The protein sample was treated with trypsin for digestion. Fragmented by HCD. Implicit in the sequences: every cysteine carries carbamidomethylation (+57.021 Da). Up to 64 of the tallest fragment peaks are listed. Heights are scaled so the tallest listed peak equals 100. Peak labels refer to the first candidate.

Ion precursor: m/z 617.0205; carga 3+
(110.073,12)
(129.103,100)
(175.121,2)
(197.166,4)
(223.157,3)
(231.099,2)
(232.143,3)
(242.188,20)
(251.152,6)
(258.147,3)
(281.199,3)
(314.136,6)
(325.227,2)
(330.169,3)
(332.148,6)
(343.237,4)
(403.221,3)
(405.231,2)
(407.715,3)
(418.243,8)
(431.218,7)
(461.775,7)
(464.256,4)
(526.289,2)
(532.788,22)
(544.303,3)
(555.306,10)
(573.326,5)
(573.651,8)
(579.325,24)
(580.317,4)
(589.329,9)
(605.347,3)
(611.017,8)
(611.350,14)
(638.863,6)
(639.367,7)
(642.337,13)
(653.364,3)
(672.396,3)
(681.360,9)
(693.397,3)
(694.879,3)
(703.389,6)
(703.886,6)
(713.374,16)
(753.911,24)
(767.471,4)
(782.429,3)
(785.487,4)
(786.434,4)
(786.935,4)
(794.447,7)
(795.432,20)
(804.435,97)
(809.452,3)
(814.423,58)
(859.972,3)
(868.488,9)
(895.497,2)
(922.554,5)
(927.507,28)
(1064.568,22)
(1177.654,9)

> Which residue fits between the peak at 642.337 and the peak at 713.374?
Gap: 71.037 | Match: alanine (A) | Residue mass: 71.037

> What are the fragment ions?
- immonium H, 110.07
- y1, 175.12
- internal LH-CO, 223.16
- internal TE, 231.10
- y2, 232.14
- b2, 242.19
- internal LH, 251.15
- internal TTE-H2O, 314.14
- b3-H2O, 325.23
- internal TEV, 330.17
- internal TTE, 332.15
- b3, 343.24
- y8++, 407.72
- y4, 418.24
- internal TTEV, 431.22
- b8++, 461.78
- y9++, 464.26
- y10++, 532.79
- y5, 555.31
- b5, 573.33
- y16+++, 579.33
- y11++, 589.33
- precursor-H2O+++, 611.02
- precursor-NH3+++, 611.35
- y12++, 638.86
- b12-NH3++, 639.37
- y6, 642.34
- b6, 672.40
- y13-NH3++, 694.88
- y13++, 703.39
- y13++ iso1, 703.89
- y7, 713.37
- y14++, 753.91
- b7-H2O, 767.47
- b7, 785.49
- y15-H2O++, 795.43
- y15++, 804.44
- b15++, 809.45
- y8, 814.42
- y16-NH3++, 859.97
- y16++, 868.49
- y9, 927.51
- y10, 1064.57
- y11, 1177.65

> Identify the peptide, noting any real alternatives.
1) IKTTEVLHITASHSVGR: 99%